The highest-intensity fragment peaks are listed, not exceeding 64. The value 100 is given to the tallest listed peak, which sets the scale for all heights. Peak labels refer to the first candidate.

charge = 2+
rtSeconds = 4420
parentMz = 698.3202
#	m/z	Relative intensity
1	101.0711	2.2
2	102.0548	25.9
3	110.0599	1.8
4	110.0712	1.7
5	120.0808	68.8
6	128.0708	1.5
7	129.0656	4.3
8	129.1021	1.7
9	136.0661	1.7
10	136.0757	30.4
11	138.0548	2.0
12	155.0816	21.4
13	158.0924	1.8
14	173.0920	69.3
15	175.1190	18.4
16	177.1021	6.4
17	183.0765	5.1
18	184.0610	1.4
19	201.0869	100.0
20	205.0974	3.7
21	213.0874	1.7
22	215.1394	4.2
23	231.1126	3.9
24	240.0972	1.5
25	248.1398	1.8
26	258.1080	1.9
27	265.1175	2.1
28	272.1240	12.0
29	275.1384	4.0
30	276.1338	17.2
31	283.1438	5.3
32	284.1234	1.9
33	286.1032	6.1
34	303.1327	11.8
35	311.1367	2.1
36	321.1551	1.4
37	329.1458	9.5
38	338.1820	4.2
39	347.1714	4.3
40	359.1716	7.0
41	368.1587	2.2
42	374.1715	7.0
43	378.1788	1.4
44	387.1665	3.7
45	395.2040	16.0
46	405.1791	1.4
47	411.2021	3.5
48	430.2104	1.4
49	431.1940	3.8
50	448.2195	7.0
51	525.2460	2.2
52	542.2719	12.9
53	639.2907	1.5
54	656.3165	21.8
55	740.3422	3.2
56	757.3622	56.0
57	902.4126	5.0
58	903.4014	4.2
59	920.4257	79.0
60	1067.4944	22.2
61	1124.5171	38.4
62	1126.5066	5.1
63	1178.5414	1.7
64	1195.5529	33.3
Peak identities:
| m/z | ion |
|---|---|
| 201.0869 | b2+ |
| 920.4257 | y7+ |
| 173.0920 | a2+ |
| 120.0808 | imm(F) |
| 757.3622 | y6+ |
| 1124.5171 | y9+ |
| 1195.5529 | y10+ |
| 136.0757 | imm(Y) |
| 102.0548 | imm(E) |
| 1067.4944 | y8+ |
| 656.3165 | y5+ |
| 175.1190 | y1+ |
| 276.1338 | internal AGF |
| 395.2040 | y3+ |
| 542.2719 | y4+ |
| 272.1240 | b3+ |
| 329.1458 | b4+ |
| 177.1021 | internal GF-CO |
| 183.0765 | b2-H2O+ |
| 902.4126 | y7-H2O+ |
| 129.0656 | internal AG |
| 338.1820 | y2+ |
| 903.4014 | y7-NH3+ |
| 205.0974 | internal GF |
| 740.3422 | y6-NH3+ |
| 525.2460 | y4-NH3+ |
| 101.0711 | internal AG-CO |
| 368.1587 | internal GFY |
| 311.1367 | b4-H2O+ |
| 265.1175 | internal YT |
| 258.1080 | internal EAG |
| 158.0924 | y1-NH3+ |
| 639.2907 | y5-NH3+ |
| 240.0972 | internal EAG-H2O |
| 405.1791 | internal EAGF |
| 321.1551 | y2-NH3+ |
| 378.1788 | y3-NH3+ |
Possible identities:
1) AEAGFYTNFGYR [0.98]
Formula: C65H86N16O19; Theoretical neutral mass: 1394.6255 Da; Matched intensity: 85%; Bonds covered: 10 of 11

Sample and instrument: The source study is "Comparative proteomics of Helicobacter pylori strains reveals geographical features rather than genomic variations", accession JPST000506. Recorded for this sample: organism: Helicobacter pylori. Enzyme used for proteolysis: trypsin.